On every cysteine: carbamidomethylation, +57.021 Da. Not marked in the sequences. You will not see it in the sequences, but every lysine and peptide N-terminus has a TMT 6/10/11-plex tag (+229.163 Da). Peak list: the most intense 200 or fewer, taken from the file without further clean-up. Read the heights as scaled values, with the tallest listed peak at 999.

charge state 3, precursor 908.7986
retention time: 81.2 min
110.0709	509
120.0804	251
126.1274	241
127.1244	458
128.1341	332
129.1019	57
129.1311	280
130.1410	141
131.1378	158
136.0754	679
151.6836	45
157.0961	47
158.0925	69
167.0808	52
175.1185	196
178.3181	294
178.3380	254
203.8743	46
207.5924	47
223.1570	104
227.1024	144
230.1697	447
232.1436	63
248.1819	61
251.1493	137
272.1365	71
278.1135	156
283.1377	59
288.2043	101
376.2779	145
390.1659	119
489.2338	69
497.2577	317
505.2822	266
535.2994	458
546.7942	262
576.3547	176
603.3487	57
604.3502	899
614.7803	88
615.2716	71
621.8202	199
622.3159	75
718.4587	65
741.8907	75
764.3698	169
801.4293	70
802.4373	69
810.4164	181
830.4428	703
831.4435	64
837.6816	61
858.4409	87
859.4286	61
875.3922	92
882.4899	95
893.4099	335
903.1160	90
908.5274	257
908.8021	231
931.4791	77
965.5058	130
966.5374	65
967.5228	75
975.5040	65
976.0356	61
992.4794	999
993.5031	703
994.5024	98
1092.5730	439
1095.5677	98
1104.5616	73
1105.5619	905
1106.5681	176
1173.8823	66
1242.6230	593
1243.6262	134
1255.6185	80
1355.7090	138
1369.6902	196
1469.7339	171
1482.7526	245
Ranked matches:
- TSSVPEYVYNLHLVENDFVGGR [99%]
Modified residues: only the fixed ones
Formula: C120[13C]4H187N30[15N]O38
Monoisotopic mass: 2723.3758 Da
Bonds covered: 15 of 21
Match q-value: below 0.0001
Protein match: Plakophilin-2 (PKP2, Q99959)
Protein positions: 80-101
Precursor neutral mass: 2723.374 Da
Order not fixed by the main ion series: T1-S3, P5-E6, N16-D17, F18-G20
Peak labels: 110.0709 (immonium H), 120.0804 (immonium F), 126.1274 (reporter), 127.1244 (reporter), 128.1341 (reporter), 129.1019 (internal VG-CO), 129.1311 (reporter), 130.1410 (reporter), 131.1378 (reporter), 136.0754 (immonium Y), 157.0961 (internal VG), 158.0925 (y1-NH3), 175.1185 (y1), 223.1570 (internal LH-CO), 227.1024 (internal PE), 230.1697 (tag ion), 232.1436 (y2), 251.1493 (internal LH), 272.1365 (y3-NH3), 278.1135 (internal YN), 390.1659 (internal PEY), 489.2338 (internal VPEY), 505.2822 (b3), 535.2994 (y5), 576.3547 (a4), 604.3502 (b4), 621.8202 (y11(2+)), 622.3159 (y11(2+) M+1), 764.3698 (y7), 810.4164 (b12(2+)), 830.4428 (b6), 831.4435 (b6 M+1), 858.4409 (b13-NH3(2+)), 875.3922 (y8-H2O), 893.4099 (y8), 903.1160 (p-NH3(3+)), 908.8021 (p(3+)), 975.5040 (b7-H2O), 992.4794 (y9), 993.5031 (b7), 994.5024 (b7 M+1), 1092.5730 (b8), 1105.5619 (y10), 1106.5681 (y10 M+1), 1242.6230 (y11), 1243.6262 (y11 M+1), 1355.7090 (y12), 1369.6902 (b10), 1469.7339 (y13), 1482.7526 (b11)

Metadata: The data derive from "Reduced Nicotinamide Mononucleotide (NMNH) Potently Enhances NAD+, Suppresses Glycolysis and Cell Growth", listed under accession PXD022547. This one is from Homo sapiens. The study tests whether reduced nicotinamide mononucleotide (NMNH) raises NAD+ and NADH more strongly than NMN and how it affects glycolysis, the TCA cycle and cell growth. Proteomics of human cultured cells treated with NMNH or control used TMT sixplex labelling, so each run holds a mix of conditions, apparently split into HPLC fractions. Sample details: material: cultured cells. The proteins underwent trypsin digestion. MS/MS on Orbitrap Fusion Lumos, fragmentation by HCD.